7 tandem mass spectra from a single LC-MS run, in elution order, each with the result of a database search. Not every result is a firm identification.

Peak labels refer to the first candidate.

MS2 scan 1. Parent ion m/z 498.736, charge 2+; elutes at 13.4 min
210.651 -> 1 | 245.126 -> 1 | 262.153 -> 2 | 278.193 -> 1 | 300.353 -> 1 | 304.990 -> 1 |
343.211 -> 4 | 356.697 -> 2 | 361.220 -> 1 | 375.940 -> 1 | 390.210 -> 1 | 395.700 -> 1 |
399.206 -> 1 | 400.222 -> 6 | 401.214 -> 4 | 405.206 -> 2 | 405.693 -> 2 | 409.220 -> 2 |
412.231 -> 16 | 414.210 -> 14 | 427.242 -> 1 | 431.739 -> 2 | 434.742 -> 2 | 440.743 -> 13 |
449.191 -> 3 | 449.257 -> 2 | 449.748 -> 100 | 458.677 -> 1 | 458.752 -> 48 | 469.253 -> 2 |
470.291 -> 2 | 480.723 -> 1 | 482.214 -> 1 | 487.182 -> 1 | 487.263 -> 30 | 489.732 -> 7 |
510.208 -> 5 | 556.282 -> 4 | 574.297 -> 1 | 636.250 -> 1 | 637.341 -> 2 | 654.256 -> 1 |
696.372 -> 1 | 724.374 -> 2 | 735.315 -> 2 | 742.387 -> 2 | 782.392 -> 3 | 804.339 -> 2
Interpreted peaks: 245.126 y2-NH3, 262.153 y2, 343.211 b3, 356.697 y7-H3PO4++, 390.210 y4, 412.231 b4-H3PO4, 449.748 precursor-H3PO4++, 469.253 y5-H2O, 482.214 a4, 487.263 y5, 489.732 precursor-H2O++, 510.208 b4, 556.282 y6-H3PO4, 636.250 y6-H2O, 637.341 b7-H3PO4, 654.256 y6, 724.374 b8-H3PO4, 735.315 b7, 804.339 b8-H2O
Candidate: VSRS(+79.97)PGASR, very high

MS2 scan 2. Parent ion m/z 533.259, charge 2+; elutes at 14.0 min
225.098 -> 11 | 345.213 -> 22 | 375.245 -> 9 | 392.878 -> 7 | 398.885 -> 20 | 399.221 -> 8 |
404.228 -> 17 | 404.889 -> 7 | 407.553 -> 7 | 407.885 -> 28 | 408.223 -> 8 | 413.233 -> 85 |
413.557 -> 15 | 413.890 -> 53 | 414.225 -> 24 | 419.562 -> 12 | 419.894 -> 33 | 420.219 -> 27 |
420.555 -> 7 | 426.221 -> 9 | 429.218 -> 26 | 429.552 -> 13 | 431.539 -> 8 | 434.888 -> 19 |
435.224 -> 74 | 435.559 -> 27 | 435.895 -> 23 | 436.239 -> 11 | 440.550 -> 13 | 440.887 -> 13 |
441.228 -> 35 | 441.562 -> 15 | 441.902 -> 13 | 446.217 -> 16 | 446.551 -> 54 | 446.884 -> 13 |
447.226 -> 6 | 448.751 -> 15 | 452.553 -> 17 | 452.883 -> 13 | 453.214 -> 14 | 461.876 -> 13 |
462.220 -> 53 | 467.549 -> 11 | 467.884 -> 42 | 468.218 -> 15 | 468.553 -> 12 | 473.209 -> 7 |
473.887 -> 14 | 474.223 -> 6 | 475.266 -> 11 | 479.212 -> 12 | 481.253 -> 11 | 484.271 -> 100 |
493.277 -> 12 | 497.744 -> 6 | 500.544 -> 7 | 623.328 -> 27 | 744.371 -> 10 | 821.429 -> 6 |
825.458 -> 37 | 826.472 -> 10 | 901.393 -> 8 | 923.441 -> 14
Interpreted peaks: 345.213 y3, 413.233 y8-H3PO4++, 448.751 y9-H3PO4++, 453.214 y8-H2O++, 462.220 y8++, 484.271 precursor-H3PO4++, 497.744 y9++, 623.328 b7-H3PO4, 821.429 b9-H3PO4, 825.458 y8-H3PO4, 901.393 b9-H2O, 923.441 y8
Candidate: AAPTRGS(+79.97)PTK, high; alternatively AAPT(+79.97)RGSPTK, very low

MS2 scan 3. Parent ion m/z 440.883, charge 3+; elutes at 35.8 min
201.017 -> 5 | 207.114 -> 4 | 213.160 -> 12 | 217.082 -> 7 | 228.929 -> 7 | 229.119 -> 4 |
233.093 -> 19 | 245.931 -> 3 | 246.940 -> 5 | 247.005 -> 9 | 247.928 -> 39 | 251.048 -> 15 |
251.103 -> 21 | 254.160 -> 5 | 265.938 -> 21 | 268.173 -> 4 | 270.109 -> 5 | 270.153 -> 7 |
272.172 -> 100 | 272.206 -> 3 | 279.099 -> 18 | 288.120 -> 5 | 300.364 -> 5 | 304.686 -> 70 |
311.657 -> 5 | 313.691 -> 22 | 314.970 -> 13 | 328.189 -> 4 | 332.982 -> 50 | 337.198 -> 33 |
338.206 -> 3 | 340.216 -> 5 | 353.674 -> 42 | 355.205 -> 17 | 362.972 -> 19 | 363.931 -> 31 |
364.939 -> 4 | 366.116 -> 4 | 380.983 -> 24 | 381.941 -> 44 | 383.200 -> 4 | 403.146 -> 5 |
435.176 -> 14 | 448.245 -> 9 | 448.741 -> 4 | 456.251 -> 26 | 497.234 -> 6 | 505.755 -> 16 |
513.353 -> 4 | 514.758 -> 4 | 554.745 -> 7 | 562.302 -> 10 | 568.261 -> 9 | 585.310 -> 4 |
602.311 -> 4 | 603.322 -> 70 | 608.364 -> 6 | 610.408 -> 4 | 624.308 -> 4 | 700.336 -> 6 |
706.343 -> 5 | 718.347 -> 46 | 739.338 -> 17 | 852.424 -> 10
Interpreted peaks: 213.160 b2, 254.160 y2-H2O, 270.109 DTA-H2O internal, 272.172 y2, 288.120 DTA internal, 304.686 y5-H3PO4++, 328.189 b3, 353.674 y5++, 403.146 DTAD internal, 435.176 y3-H2O, 448.245 y8-H3PO4++, 497.234 y8++, 505.755 y9-H3PO4++, 554.745 y9++, 562.302 y10-H3PO4++, 608.364 y5-H3PO4, 706.343 y5
Candidate: VLDTADPRT(+79.97)PR, very high

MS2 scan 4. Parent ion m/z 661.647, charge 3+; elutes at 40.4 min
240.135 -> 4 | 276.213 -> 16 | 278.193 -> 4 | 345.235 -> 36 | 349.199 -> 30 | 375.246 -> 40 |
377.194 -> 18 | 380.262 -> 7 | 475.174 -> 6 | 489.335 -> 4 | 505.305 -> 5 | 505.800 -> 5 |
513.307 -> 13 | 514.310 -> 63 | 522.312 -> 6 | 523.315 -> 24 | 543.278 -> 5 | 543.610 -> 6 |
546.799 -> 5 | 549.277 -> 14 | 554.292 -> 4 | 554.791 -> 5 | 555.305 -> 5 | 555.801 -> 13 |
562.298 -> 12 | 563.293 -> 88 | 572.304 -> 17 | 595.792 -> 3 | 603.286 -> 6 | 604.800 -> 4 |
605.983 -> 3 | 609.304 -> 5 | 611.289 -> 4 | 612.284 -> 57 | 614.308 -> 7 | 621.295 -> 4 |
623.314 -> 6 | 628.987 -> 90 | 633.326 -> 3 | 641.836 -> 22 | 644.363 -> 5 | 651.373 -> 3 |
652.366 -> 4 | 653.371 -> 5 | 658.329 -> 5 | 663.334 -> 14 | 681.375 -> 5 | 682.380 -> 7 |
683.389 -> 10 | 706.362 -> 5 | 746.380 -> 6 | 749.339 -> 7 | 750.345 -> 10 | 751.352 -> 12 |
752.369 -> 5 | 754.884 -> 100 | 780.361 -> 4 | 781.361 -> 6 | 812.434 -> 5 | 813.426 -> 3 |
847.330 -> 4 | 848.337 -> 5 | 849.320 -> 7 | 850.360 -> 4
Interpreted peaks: 240.135 b3-H3PO4, 377.194 b4-H3PO4, 475.174 b4, 549.277 y15+++, 603.286 b6-H3PO4, 605.983 y17+++, 628.987 precursor-H3PO4+++, 633.326 y12-NH3++, 641.836 y12++, 658.329 y6, 706.362 y13++, 754.884 y14++, 813.426 b8-H3PO4
Candidate: S(+79.97)LGHPEPLSNGRPQGNSR, high

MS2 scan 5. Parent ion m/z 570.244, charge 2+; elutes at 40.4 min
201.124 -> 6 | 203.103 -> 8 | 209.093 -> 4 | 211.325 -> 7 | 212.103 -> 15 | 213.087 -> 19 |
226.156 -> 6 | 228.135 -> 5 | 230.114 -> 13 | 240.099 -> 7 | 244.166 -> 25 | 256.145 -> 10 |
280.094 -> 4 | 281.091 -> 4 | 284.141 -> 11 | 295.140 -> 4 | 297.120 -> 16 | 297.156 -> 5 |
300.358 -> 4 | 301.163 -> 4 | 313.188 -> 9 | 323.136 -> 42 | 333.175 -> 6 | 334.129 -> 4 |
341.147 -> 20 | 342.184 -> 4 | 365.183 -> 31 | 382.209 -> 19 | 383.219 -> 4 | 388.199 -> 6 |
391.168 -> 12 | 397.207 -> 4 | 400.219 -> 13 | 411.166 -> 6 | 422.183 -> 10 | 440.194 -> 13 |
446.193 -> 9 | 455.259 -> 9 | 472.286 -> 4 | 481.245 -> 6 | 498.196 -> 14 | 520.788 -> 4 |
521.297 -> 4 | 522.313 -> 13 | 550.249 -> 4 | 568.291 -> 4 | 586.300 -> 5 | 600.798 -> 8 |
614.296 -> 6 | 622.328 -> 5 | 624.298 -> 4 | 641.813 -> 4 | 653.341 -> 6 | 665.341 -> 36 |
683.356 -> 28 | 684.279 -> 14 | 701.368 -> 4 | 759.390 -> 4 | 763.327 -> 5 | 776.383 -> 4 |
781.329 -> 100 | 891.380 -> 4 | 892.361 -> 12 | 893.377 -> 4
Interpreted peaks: 203.103 a2, 212.103 TQ-H2O internal, 213.087 b2-H2O, 226.156 y2-H2O, 230.114 TQ internal, 244.166 y2, 256.145 PW-CO internal, 284.141 PW internal, 313.188 y3-H3PO4, 334.129 y5-NH3++, 341.147 b3-H2O, 342.184 y6-H3PO4++, 391.168 y6++, 400.219 y4-H3PO4, 411.166 y3, 446.193 y7-H2O++, 498.196 y4, 586.300 y5-H3PO4, 683.356 y6-H3PO4, 684.279 y5, 763.327 y6-H2O, 781.329 y6, 891.380 y7-H2O, 892.361 y7-NH3
Candidate: ETQPWSS(+79.97)PK, very high

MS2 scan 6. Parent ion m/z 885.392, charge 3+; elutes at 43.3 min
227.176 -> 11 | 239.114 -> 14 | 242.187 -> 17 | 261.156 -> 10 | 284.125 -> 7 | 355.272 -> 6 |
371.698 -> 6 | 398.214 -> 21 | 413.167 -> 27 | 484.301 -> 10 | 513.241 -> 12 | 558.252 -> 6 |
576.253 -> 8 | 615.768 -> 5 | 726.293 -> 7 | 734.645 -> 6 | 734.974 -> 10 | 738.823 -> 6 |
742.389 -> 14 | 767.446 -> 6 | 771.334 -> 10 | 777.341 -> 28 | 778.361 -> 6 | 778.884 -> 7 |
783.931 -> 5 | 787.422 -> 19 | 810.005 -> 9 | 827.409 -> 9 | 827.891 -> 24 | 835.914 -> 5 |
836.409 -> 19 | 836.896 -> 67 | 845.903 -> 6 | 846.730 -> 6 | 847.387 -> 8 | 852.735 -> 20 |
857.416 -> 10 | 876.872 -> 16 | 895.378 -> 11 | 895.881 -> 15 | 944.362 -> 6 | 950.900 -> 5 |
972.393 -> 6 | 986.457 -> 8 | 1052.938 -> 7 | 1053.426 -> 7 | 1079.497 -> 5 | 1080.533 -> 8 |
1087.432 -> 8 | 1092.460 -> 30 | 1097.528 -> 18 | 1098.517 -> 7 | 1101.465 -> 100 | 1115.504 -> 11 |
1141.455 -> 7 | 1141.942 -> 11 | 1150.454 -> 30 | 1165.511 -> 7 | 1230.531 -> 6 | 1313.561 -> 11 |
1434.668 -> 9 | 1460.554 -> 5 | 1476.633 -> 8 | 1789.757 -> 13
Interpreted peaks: 227.176 b2, 242.187 LK internal, 261.156 y2, 284.125 PGE internal, 355.272 b3, 371.698 y6++, 398.214 y3, 413.167 PGEE internal, 513.241 y4, 558.252 y9++, 615.768 y10++, 738.823 y12-H3PO4++, 742.389 y6, 810.005 y20+++, 852.735 precursor-H3PO4+++, 857.416 y7, 895.378 y15-H3PO4++, 895.881 y15-H3PO4++ isotope, 944.362 y15++, 986.457 y8, 1052.938 y18-H3PO4++, 1101.465 y19-H3PO4++, 1115.504 y9, 1141.455 y19-H2O++, 1141.942 y19-NH3++, 1150.454 y19++, 1165.511 y20-H3PO4++, 1230.531 y10, 1313.561 y11-H3PO4, 1476.633 y12-H3PO4, 1789.757 y15-H3PO4
Candidate: LLKPGEEPSEYT(+79.97)DEEDTKDHNK, high; alternatively LLKPGEEPS(+79.97)EYTDEEDTKDHNK, very low

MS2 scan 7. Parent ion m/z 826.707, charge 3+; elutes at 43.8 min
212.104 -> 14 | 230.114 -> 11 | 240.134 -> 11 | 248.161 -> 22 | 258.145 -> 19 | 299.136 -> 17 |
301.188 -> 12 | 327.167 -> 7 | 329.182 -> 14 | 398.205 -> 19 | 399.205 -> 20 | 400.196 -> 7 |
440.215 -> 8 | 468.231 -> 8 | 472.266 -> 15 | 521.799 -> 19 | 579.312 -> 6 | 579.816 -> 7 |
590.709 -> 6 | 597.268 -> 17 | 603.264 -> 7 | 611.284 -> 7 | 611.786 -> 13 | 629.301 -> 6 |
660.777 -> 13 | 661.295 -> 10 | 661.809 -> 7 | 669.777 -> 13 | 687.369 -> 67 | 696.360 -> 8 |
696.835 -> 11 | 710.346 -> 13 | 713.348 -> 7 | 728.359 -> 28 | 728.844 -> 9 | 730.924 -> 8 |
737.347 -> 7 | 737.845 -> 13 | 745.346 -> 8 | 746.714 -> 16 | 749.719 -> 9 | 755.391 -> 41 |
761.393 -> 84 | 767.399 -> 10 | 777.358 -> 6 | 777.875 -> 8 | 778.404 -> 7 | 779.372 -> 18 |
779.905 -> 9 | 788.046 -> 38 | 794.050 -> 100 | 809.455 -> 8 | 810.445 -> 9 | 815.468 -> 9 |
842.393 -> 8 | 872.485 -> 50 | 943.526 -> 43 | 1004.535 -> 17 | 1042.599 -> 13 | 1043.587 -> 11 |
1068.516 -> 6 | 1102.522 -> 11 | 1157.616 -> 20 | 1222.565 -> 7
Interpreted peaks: 212.104 PN internal, 240.134 b2-H2O, 248.161 y2, 258.145 b2, 327.167 b3-H3PO4, 440.215 PNEV internal, 472.266 y9++, 521.799 y10++, 579.312 y11++, 579.816 y11++ isotope, 669.777 b11-H3PO4++, 687.369 y6, 710.346 y13-H2O++, 713.348 b6-H3PO4, 794.050 precursor-H3PO4+++, 815.468 y7, 842.393 b7-H3PO4, 872.485 y8, 943.526 y9, 1042.599 y10, 1157.616 y11
Candidate: KES(+79.97)KEEETS(+79.97)IDVAGKPNEVTK, low; alternatively KES(+79.97)KEEET(+79.97)SIDVAGKPNEVTK, very low

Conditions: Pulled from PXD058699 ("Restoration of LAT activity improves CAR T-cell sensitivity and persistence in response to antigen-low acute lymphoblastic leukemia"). Sampled organism(s): Homo sapiens. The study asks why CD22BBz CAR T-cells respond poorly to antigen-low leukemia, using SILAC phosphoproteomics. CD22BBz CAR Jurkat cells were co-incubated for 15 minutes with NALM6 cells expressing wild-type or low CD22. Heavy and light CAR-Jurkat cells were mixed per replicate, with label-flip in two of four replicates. Recorded for this sample: strain: Jurkat (CD22BBz CAR clone) co-incubated with NALM6; material: cells; time: 15 min co-incubation; extract: phosphopeptides (TiO2 and Fe-NTA enrichment); fraction: high pH fraction 11. For digestion, trypsin was used. Note that the data were acquired on Q Exactive HF-X with HCD fragmentation.